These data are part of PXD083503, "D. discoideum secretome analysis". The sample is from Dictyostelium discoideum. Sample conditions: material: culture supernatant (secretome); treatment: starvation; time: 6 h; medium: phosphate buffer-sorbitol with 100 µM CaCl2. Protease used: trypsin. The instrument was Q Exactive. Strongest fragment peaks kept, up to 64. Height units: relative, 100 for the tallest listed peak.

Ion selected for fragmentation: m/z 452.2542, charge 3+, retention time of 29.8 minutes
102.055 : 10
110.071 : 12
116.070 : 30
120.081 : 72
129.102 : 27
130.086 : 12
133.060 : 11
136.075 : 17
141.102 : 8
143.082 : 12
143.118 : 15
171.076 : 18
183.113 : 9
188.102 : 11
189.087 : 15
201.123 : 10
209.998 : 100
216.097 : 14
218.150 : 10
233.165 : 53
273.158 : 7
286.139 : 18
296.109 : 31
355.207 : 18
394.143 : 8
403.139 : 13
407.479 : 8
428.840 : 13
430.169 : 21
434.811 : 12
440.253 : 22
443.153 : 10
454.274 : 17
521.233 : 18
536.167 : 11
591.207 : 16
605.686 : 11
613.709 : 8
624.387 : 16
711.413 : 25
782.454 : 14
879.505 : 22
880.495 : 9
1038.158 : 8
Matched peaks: 218.150 is y2 +AK | 355.207 is y3 +H | 454.274 is y4 +V | 624.387 is y6 +GI | 711.413 is y7 +S | 782.454 is y8 +A | 879.505 is y9 +P | 440.253 is y9²⁺ | 129.102 is y1-H2O | 130.086 is y1-NH3 | 201.123 is y2-NH3 | 233.165 is a2 | 216.097 is internal ASG | 110.071 is imm(H) | 120.081 is imm(F)
Rank 1: FINTPASGIVHAK
Match confidence: 99%
Calculated mass: 1353.7405 Da; Precursor error: +0.2 ppm; Share of listed intensity explained: 42%; Cleavages seen: 7 of 12; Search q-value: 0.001; Protein match: Penicillin-sensitive carboxypeptidase A (pscA, Q86I79); Protein positions: 449-461; Residues whose order the peaks leave open: F1-T4, G8-I9, A12-K13